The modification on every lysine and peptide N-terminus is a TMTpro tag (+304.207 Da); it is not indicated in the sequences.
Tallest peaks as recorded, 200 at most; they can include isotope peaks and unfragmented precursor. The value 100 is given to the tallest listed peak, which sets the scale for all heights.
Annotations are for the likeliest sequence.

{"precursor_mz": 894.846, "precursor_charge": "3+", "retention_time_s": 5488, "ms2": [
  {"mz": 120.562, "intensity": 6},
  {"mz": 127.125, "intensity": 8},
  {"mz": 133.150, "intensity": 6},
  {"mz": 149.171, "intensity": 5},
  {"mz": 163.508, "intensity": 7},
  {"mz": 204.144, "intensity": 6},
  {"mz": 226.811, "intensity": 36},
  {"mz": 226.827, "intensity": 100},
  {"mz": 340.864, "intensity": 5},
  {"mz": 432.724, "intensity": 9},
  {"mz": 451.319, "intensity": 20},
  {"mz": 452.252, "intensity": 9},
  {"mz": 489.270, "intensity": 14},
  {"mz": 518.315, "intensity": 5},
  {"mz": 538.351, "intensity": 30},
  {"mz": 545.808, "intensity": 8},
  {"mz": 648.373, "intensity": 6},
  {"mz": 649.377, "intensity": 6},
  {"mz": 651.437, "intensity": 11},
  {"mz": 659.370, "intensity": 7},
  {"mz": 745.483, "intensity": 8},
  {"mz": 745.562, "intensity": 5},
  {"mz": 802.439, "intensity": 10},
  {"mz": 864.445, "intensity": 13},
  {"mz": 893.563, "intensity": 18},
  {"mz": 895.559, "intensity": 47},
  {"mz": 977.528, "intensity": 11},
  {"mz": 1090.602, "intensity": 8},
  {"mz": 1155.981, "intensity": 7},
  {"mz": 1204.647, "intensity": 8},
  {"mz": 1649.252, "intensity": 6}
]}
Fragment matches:
y1	451.319
y2	538.351
y3	651.437
b1	452.252
b3	648.373
b5	864.445
b6	977.528
b7	1090.602
b8	1204.647
tag reporter	127.125
tag reporter	133.150
Best match: M[Oxidation]PVSELLNLTQGSVIELSK, probability 0.99
Elemental formula: C106[13C]14H206N24[15N]4O37S | Monoisotopic mass: 2681.5170 Da | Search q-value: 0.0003 | Protein match: Flagellar motor switch protein FliN (fliN, Q6MI47) | Protein's organism: Bdellovibrio bacteriovorus | Measured neutral mass: 2681.516 Da | Order not fixed by the main ion series: P2-V3, S4-E5, L9-E16

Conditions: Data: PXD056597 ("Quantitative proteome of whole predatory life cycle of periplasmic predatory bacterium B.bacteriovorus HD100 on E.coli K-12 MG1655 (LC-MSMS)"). Sampled organism(s): Bdellovibrio bacteriovorus HD100. Recorded for this sample: strain: HD100 and K-12 MG1655; material: cell pellet; genotype: wild type; medium: Ca/HEPES buffer. Proteolytic enzyme: trypsin. Acquisition was done on Orbitrap Fusion Lumos.